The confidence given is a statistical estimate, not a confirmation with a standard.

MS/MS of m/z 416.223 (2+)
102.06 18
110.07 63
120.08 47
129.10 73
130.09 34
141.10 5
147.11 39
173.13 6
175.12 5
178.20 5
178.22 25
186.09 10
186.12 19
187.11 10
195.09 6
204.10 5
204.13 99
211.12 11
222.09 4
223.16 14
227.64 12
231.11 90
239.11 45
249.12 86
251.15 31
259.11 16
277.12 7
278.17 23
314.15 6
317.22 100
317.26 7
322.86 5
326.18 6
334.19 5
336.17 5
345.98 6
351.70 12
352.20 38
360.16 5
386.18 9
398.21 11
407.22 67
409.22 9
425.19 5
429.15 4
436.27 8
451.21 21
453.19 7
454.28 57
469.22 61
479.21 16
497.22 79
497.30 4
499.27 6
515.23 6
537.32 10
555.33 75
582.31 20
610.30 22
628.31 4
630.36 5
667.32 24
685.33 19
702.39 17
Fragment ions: 102.06 is a1, 110.07 is Imm-H, 120.08 is Imm-F, 129.10 is y1-H2O, 130.09 is y1-NH3, 147.11 is y1, 186.12 is y2-H2O, 187.11 is y2-NH3, 204.13 is y2, 211.12 is TH-CO internal, 223.16 is HL-CO internal, 227.64 is y4++, 239.11 is TH internal, 249.12 is a2, 251.15 is HL internal, 259.11 is b2-H2O, 277.12 is b2, 278.17 is y5++, 317.22 is y3, 334.19 is THL-H2O internal, 351.70 is y6++, 352.20 is THL internal, 360.16 is b3-H2O, 386.18 is FTH internal, 407.22 is p-H2O++, 409.22 is THLG internal, 436.27 is y4-H2O, 454.28 is y4, 497.22 is b4-H2O, 499.27 is FTHL internal, 515.23 is b4, 537.32 is y5-H2O, 555.33 is y5, 610.30 is b5-H2O, 628.31 is b5, 667.32 is b6-H2O, 685.33 is b6, 702.39 is y6
Shortlist:
* EFTHLGK (0.99)
Molecular formula: C38H58N10O11
Calculated mass: 830.4287 Da
Intensity explained: 78%
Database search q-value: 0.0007
Neutral mass: 830.431 Da

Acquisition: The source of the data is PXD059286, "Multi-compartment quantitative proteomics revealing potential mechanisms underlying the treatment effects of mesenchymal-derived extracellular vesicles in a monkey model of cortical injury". The sample under study is from Macaca mulatta. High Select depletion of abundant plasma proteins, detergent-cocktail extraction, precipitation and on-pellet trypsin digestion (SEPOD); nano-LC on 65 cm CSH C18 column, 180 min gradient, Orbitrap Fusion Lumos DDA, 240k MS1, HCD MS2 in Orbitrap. Sample conditions: material: depleted plasma; health: cortical injury of primary motor cortex; time: 14 days after injury (before second infusion). Proteins were digested with trypsin. Peptides were fragmented with HCD and the spectra were recorded on Orbitrap Fusion Lumos.